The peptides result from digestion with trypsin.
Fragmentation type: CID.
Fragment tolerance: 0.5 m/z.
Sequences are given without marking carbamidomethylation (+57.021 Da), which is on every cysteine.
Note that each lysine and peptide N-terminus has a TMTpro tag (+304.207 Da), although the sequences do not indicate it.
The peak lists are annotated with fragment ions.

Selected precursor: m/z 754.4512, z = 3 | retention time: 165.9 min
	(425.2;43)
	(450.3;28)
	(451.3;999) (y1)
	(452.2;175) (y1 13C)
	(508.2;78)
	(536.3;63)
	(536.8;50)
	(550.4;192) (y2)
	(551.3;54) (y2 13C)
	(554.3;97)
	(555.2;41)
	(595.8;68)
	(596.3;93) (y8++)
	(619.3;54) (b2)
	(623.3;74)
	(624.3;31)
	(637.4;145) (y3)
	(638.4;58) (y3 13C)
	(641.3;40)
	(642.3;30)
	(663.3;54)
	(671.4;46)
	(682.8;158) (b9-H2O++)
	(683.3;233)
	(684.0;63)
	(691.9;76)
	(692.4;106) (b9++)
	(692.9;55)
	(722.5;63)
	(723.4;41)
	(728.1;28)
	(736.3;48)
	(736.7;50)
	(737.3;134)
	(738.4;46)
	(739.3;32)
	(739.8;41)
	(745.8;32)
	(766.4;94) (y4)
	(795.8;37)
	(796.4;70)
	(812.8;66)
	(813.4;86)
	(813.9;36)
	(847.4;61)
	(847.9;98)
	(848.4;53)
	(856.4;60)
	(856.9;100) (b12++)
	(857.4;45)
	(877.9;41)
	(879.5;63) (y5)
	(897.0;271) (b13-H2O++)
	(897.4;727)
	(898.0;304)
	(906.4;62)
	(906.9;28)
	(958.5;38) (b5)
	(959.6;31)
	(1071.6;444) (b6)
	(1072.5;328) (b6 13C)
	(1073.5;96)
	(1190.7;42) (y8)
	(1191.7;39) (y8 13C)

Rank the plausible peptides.
QWPELIPTLIESVK, 99%

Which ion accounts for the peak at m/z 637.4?
At m/z 637.4: y3, corresponding to the last 3 residues (SVK), charge 1+.

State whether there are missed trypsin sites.
Zero.

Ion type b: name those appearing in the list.
b2, b5, b6, b9 and b12.

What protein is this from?
Importin-11 (IPO11, Q9UI26), residues 124 to 137.